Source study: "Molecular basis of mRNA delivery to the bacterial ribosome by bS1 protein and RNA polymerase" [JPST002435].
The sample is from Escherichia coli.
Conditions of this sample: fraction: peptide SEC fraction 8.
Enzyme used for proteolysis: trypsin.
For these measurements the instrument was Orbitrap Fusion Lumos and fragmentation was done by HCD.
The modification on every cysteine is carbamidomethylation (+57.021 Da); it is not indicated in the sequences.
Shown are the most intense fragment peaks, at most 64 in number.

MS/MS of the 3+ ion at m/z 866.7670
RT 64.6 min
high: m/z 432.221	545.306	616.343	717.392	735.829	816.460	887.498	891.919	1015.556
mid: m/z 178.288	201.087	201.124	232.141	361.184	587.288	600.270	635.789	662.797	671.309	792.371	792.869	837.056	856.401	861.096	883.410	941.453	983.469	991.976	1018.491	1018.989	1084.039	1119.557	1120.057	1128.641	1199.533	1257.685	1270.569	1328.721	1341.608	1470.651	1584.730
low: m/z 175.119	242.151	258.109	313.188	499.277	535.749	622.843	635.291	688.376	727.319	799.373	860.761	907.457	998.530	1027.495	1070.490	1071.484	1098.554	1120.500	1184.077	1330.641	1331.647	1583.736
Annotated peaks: 175.119 [y1 +R] | 232.141 [y2 +G] | 361.184 [y3 +E] | 432.221 [y4 +A] | 545.306 [y5 +I] | 616.343 [y6 +A] | 717.392 [y7 +T] | 816.460 [y8 +V] | 887.498 [y9 +A] | 1015.556 [y10 +Q] | 1128.641 [y11 +L] | 1257.685 [y12 +E] | 1328.721 [y13 +A] | 671.309 [b5] | 799.373 [b6 +Q] | 1070.490 [b8 +E[Methyl]Q] | 535.749 [b8^2] | 1199.533 [b9 +E] | 600.270 [b9^2] | 1270.569 [b10 +A] | 635.789 [b10^2] | 1341.608 [b11 +A] | 1470.651 [b12 +E] | 735.829 [b12^2] | 1583.736 [b13 +L] | 792.371 [b13^2] | 856.401 [b14^2 +Q] | 891.919 [b15^2 +A] | 941.453 [b16^2 +V] | 991.976 [b17^2 +T] | 1027.495 [b18^2 +A] | 1084.039 [b19^2 +I] | 1119.557 [b20^2 +A] | 1184.077 [b21^2 +E] | 998.530 [y10-17] | 499.277 [y10-18^2] | 662.797 [b11-17^2] | 727.319 [b12-17^2] | 883.410 [b15-17^2] | 983.469 [b17-17^2] | 1018.491 [b18-18^2] | 1018.989 [b18-17^2] | 860.761 [precursor-18^3] | 861.096 [precursor-17^3] | 201.087 [int EA] | 201.124 [int VT] | 242.151 [int LQ] | 258.109 [int QE] | 313.188 [int LQA] | 792.869 [b13^2 iso1] | 1120.057 [b20^2 iso1] | 1584.730 [b13 iso1]
Sequence: ERQEQQE[Methyl]QEAAELQAVTAIAEGR (confidence 0.75)
Neutral mass: 2597.279 Da